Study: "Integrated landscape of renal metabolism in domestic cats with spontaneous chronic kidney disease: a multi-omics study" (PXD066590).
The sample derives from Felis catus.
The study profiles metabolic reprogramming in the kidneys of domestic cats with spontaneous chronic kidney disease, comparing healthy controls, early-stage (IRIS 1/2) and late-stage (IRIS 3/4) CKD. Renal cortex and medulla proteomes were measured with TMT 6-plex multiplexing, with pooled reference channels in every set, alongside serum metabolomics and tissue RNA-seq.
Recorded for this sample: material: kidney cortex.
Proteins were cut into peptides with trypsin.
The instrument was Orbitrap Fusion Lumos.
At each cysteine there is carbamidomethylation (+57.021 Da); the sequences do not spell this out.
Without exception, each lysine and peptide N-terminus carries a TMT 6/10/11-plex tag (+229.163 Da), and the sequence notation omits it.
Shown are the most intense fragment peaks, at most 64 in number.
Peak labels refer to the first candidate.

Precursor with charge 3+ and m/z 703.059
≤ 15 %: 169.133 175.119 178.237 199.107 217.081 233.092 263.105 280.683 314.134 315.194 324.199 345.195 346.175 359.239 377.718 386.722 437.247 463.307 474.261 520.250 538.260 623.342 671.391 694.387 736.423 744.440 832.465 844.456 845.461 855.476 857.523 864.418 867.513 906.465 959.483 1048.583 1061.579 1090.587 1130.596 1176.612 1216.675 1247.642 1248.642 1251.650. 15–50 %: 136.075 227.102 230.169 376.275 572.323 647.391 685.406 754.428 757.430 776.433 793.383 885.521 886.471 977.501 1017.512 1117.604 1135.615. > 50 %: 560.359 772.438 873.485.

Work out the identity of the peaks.
376.275 y1
463.307 y2
560.359 y3
280.683 y3++
647.391 y4
324.199 y4++
776.433 y5
873.485 y6
437.247 y6++
572.323 b3
685.406 b4
772.438 b5
885.521 b6
1048.583 b7
1135.615 b8
315.194 y4-H2O++
855.476 y6-H2O
754.428 b5-H2O
867.513 b6-H2O
1117.604 b8-H2O
1216.675 b9-H2O
744.440 a5
857.523 a6
199.107 int(PE-CO)
217.081 int(ES)
227.102 int(PE)
314.134 int(PES)
136.075 Imm-Y
230.169 whole tag

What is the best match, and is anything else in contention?
VNELSLYSVPESPSK (99%)

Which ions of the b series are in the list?
b3, b4, b5, b6, b7 and b8.

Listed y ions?
y1, y2, y3, y4, y5 and y6.

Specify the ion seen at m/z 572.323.
It is b3 at m/z 572.323: the first 3 residues (VNE), charge 1+.

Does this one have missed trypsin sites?
It has none.